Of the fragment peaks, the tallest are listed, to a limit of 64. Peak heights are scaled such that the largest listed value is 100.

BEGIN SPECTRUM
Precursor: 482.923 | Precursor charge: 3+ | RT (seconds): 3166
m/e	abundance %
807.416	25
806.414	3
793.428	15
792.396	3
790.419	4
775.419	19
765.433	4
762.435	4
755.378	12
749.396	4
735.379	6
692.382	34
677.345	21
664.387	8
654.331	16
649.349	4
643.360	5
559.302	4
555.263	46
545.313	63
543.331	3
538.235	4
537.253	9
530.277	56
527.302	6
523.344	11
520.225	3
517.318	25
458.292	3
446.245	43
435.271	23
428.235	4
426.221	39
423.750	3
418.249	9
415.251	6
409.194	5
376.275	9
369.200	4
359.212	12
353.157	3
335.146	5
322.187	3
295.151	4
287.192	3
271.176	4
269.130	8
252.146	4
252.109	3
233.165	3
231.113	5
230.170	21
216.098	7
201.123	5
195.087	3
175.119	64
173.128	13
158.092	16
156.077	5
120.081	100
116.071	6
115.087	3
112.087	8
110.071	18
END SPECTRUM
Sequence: [+229.1629]-ESVFTVEGGHR
ID confidence: almost certain
Molecular formula: C60[13C]4H100N17[15N]O20; Calculated mass: 1445.7466 Da; Matched intensity: 72%; Protein: Prohibitin-2 (PHB2, Q99623)
Fragment annotation:
175.119  y1
369.200  y3
426.221  y4
555.263  y5
654.331  y6
755.378  y7
359.212  b1
446.245  b2
545.313  b3
692.382  b4
793.428  b5
158.092  y1-NH3
295.151  y2-NH3
409.194  y4-NH3
537.253  y5-H2O
538.235  y5-NH3
269.130  y5-H2O++
428.235  b2-H2O
527.302  b3-H2O
775.419  b5-H2O
418.249  a2
517.318  a3
664.387  a4
765.433  a5
173.128  TV-CO internal
195.087  GH internal
201.123  TV internal
252.109  GGH internal
110.071  immonium H
112.087  immonium R-NH3
120.081  immonium F
230.170  cleaved tag

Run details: The material is from Homo sapiens. Conditions of this sample: strain: HEK293; material: cell lysate; treatment: anti-myc co-immunoprecipitation (PMP22 bait); extract: anti-myc immunoprecipitate; method: TMT 6-plex, MudPIT LC-MS/MS. The proteins underwent trypsin digestion. Fragmentation type: HCD.